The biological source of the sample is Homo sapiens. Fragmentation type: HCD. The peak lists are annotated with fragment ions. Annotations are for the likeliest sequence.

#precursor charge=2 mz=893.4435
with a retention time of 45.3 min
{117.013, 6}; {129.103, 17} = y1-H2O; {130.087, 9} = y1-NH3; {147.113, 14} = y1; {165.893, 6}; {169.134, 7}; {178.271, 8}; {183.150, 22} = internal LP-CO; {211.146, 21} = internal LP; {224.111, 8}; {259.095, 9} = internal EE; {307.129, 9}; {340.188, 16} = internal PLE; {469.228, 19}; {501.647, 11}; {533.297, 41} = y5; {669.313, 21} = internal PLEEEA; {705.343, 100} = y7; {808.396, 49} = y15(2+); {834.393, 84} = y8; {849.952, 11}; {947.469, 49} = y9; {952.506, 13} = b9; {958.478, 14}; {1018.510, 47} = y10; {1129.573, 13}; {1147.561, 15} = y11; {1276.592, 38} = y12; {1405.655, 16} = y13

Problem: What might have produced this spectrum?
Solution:
#1 GLPLEEEALEGDGSLEK (firm)

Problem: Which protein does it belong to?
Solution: Protein Aster-B (GRAMD1B, Q3KR37), residues 301 to 317.